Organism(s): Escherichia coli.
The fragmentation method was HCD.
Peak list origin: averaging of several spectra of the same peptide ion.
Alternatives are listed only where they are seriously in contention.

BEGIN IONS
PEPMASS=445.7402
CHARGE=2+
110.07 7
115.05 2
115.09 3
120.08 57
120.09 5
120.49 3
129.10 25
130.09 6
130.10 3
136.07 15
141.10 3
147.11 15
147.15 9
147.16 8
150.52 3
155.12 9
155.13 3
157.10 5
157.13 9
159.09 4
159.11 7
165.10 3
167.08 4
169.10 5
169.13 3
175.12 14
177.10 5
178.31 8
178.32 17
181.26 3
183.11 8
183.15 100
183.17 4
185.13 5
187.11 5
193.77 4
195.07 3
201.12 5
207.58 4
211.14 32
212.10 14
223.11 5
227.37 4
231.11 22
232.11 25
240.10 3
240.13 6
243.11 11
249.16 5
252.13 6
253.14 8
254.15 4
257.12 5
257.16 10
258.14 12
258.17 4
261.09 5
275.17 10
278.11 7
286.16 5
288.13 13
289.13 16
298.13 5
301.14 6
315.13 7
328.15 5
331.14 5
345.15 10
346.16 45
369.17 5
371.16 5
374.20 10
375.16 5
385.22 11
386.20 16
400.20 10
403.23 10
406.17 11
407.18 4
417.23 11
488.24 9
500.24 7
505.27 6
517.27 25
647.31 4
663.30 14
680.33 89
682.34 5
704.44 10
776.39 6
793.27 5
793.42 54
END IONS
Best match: PLYNQQK
Est. probability: 99%
Modified residues: none
Chemical formula: C40H63N11O12
Intensity explained: 49%
Organism: Escherichia coli
Order not shown by the fragments: none
Annotation: {"147.11": "y1", "275.17": "y2", "403.23": "y3", "517.27": "y4", "680.33": "y5", "793.42": "y6", "211.14": "b2", "374.20": "b3", "488.24": "b4", "129.10": "y1-H2O", "130.09": "y1-NH3", "257.16": "y2-H2O", "258.14": "y2-NH3", "385.22": "y3-H2O", "386.20": "y3-NH3", "500.24": "y4-NH3", "663.30": "y5-NH3", "183.15": "a2", "243.11": "internal NQ", "257.12": "internal QQ", "278.11": "internal YN", "371.16": "internal NQQ", "406.17": "internal YNQ", "136.07": "Y immonium", "407.18": "internal YNQ+i"}